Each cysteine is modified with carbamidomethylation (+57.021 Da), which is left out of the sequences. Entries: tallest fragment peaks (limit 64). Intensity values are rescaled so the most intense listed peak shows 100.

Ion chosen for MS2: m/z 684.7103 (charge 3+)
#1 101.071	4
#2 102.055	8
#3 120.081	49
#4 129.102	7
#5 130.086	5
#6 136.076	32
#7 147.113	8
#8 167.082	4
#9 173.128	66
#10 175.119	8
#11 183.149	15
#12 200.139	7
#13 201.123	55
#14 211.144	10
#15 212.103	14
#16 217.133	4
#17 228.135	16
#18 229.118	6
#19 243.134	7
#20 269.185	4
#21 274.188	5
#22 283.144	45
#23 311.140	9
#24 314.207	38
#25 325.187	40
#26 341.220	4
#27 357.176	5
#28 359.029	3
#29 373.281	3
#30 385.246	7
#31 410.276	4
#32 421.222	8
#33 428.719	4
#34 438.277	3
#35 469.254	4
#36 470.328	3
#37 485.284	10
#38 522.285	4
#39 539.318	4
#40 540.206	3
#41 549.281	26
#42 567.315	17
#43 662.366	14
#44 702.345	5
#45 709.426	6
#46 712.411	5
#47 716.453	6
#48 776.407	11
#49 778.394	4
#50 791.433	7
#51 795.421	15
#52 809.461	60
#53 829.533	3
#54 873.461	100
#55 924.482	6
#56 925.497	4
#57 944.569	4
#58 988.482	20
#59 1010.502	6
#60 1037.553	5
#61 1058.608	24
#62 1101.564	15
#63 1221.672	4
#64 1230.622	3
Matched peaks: 175.119 y1 +R, 274.188 y2 +V, 421.222 y3 +M[+15.9949], 549.281 y4 +Q, 662.366 y5 +I, 776.407 y6 +N, 873.461 y7 +P, 988.482 y8 +D, 1101.564 y9 +I, 1230.622 y10 +E, 201.123 b2 +SL, 314.207 b3 +L, 385.246 b4 +A, 709.426 b7 +PLN, 485.284 y4-CH4SO, 712.411 y6-CH4SO, 809.461 y7-CH4SO, 428.719 y7-NH3^2, 173.128 a2, 183.149 internal-PL-CO, 200.139 internal-LN-CO, 211.144 internal-PL, 212.103 internal-PN, 228.135 internal-LN, 229.118 internal-ID, 243.134 internal-LE, 325.187 internal-PLN, 341.220 internal-LNL, 357.176 internal-NLE, 567.315 internal-PLNLE, 101.071 imm(Q), 102.055 imm(E)
Best hit: SLLAPLNLEIDPNIQM[+15.9949]VR
ID confidence: 99%
Mods: oxidation on M16 | Elemental formula: C90H154N24O28S | Mass error: +0.3 ppm | Cleavages seen: 14 of 17 | Precursor neutral mass: 2051.109 Da | Stretches of unproven order: S1-L2, P5-N7

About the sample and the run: Biological source: Danio rerio. 25 larval heads lysed in LYSE buffer with beads and sonication; iST kit (PreOmics) digestion; C18 nano-LC (Ultimate 3000 RSLCnano) on Q Exactive, HCD; MaxQuant label-free quantification. Experimental condition: material: larval heads. Digestion of the proteins employed trypsin. MS used: Q Exactive. Note that fragments of known charge are reported as if singly charged.